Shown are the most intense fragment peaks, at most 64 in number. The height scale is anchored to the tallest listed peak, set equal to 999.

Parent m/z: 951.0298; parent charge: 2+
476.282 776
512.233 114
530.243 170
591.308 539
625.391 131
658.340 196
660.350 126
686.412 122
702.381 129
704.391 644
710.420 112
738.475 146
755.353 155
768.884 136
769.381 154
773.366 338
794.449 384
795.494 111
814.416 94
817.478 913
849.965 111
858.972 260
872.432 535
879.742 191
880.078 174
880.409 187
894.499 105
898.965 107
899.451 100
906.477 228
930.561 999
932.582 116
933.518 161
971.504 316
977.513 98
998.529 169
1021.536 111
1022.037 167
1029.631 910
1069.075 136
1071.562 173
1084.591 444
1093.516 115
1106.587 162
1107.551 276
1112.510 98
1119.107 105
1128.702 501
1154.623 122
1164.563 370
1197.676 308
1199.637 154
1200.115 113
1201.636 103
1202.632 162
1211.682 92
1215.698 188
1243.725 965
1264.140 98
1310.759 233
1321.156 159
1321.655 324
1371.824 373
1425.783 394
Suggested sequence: LAESQ(+0.98)KDVVILLDSITR (probable)
Theoretical neutral mass: 1900.0517 Da | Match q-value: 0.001 | Measured neutral mass: 1900.045 Da | Stretches of unproven order: S4-Q5, S14-R17
Interpreted peaks:
930.561: y8
1243.725: y11
817.478: y7
1029.631: y9
476.282: y4
704.391: y6
591.308: y5
872.432: b8
1128.702: y10
1084.591: b10
1425.783: b13
794.449: y14^2
1371.824: y12
773.366: b7
971.504: b9
1197.676: b11
858.972: y15^2
1310.759: b12
658.340: b6
530.243: b5
755.353: b7-H2O
686.412: y12^2
512.233: b5-H2O
849.965: y15-H2O^2
894.499: y16^2

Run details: The protein sample was treated with trypsin for digestion. Spectra were recorded on LTQ Orbitrap Velos using CID fragmentation.